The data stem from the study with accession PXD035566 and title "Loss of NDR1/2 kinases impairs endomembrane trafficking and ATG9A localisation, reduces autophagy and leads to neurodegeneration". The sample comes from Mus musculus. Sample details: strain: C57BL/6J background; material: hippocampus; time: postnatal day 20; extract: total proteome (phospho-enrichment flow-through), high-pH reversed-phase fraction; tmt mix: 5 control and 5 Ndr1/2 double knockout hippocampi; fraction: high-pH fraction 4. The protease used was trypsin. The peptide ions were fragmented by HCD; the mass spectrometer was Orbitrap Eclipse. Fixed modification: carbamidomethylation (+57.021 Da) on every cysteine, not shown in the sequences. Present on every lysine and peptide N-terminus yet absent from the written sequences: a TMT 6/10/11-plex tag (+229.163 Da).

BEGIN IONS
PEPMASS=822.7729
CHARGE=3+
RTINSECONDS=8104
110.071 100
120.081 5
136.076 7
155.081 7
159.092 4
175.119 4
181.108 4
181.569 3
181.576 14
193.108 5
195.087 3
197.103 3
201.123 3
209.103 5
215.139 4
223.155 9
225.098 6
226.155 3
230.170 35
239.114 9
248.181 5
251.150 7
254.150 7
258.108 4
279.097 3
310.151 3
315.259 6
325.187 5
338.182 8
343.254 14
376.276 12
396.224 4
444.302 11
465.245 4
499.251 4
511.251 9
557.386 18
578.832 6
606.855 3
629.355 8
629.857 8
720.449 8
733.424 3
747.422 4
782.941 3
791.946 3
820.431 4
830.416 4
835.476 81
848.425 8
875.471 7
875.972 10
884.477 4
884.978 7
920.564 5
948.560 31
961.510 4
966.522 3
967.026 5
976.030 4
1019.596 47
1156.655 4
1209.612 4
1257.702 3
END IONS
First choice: LTLYDIAHTPGVAADLSHIET [very strong, 99%]
Formula: C108[13C]4H177N26[15N]O35; Bond coverage: 11 of 20; From protein: Malate dehydrogenase, mitochondrial (Mdh2, P08249); Organism: Mus musculus; Observed mass: 2465.297 Da; Peptide ends: one end was not made by the enzyme; Order not fixed by the main ion series: P10-D15, L16-S17, H18-T21
Fragment matches:
- 110.07: immonium H
- 136.08: immonium Y
- 155.08: int PG
- 181.11: int AH-CO
- 197.10: int SH-CO
- 201.12: int LS
- 209.10: int AH
- 215.14: int TL
- 223.16: int HI-CO
- 225.10: int SH
- 230.17: cleaved tag
- 239.11: int HT
- 251.15: int HI
- 254.15: int PGV
- 258.11: int AAD
- 279.10: int YD
- 310.15: int AHT
- 315.26: a1+
- 325.19: int PGVA
- 338.18: int LSH
- 343.25: b1+
- 396.22: int PGVAA
- 444.30: b2+
- 499.25: y4+
- 511.25: int PGVAAD
- 557.39: b3+
- 578.83: b8++
- 629.36: b9++
- 629.86: b9++ M+1
- 720.45: b4+
- 835.48: b5+
- 875.47: b15-H2O++
- 875.97: b15-H2O++ M+1
- 884.48: b15++
- 884.98: b15++ M+1
- 920.56: a6+
- 948.56: b6+
- 1019.60: b7+
- 1156.66: b8+
- 1209.61: y12+
- 1257.70: b9+